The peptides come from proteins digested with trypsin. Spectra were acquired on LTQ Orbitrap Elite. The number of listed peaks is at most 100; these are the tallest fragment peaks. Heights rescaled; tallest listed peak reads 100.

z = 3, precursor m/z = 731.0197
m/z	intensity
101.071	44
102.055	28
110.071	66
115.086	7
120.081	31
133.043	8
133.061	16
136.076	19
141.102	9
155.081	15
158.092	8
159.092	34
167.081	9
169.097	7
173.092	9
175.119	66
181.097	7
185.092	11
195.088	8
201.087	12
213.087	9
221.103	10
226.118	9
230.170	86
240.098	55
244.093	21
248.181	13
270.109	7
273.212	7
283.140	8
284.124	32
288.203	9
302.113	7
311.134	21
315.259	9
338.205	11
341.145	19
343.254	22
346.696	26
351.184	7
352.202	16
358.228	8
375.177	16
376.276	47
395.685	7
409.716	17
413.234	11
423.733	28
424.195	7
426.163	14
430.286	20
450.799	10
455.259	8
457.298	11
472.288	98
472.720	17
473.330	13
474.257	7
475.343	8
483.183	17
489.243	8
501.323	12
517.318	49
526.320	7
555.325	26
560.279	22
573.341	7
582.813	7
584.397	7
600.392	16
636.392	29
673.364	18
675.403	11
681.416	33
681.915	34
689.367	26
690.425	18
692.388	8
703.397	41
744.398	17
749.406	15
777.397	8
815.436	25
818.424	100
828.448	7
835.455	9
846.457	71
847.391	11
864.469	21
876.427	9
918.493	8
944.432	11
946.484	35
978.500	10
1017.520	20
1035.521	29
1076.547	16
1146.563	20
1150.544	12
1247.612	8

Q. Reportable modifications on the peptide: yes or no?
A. The answer is yes: a TMT 6/10/11-plex tag on the N-terminus and phosphorylation on T13.

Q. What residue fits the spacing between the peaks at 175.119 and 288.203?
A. Delta = 113.084; match: leucine or isoleucine (L/I) (residue mass 113.084).

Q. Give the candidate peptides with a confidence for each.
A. (tmt)-LSSWDQAETPGHT(ph)PSLR [99%]

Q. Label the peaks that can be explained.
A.
y1	175.119
y2	288.203
y4	472.288
y6 2+	395.685
y7 2+	424.195
y8	944.432
y8 2+	472.720
b1	343.254
b2	430.286
b3	517.318
b4	703.397
b5	818.424
b6	946.484
b7	1017.520
b8	1146.563
b9	1247.612
y1-NH3	158.092
y4-NH3	455.259
y5-H3PO4	555.325
y6-H3PO4	692.388
y6-H3PO4 2+	346.696
y7-H3PO4	749.406
y8-H3PO4	846.457
y8-H3PO4 2+	423.733
y9-H3PO4 2+	474.257
y10-H3PO4	1076.547
a1	315.259
a4	675.403
a6	918.493
internal PG	155.081
internal PS-H2O	167.081
internal AE-CO	173.092
internal PS	185.092
internal GH	195.088
internal AE	201.087
internal DQ	244.093
internal WD	302.113
immonium Q	101.071
immonium E	102.055
immonium H	110.071
immonium W	159.092
cleaved tag	230.170

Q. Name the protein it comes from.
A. Splicing factor 3B subunit 1 (Sf3b1, G3V7T6), residues 215 to 231 (other genes whose proteins hold it: 1).